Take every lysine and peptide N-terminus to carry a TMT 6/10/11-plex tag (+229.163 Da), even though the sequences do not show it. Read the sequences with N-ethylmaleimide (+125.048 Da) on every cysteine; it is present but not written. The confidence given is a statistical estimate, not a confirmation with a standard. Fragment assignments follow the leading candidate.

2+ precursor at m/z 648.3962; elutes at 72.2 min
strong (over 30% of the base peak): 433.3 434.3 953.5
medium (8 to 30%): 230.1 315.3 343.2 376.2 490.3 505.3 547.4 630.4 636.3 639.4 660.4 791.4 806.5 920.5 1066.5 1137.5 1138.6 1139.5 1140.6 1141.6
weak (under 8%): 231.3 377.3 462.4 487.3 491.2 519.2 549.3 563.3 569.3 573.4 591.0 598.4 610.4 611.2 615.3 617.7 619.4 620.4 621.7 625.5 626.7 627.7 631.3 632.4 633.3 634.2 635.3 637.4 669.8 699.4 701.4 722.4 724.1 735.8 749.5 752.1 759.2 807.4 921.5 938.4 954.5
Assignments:
376.2  y1
505.3  y2
636.3  y3
749.5  y4
806.5  y5
953.5  y6
343.2  b1
490.3  b2
547.4  b3
660.4  b4
791.4  b5
920.5  b6
487.3  y2-H2O
619.4  y3-NH3
315.3  a1
462.4  a2
519.2  a3
632.4  a4
639.4  precursor-H2O^2
377.3  y1+i
491.2  b2+i
637.4  y3+i
807.4  y5+i
921.5  b6+i
954.5  y6+i
Interpretation: IFGLMEK [0.99]
Mods: only the fixed ones
Chemical formula: C55[13C]8H104N10[15N]2O14S
Intensity explained: 45%
Source protein: Regulator of G-protein signaling 3 (Rgs3, Q9DC04)
Position in protein: 935-941
Species: Mus musculus
Measured neutral mass: 1294.778 Da
Order taken from the database: none

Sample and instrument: Organism: Mus musculus. The enzyme used for digestion was trypsin. Fragmentation was carried out by CID, with LTQ Orbitrap Velos as the instrument. Low-resolution MS/MS; allow 0.5 m/z on fragment masses.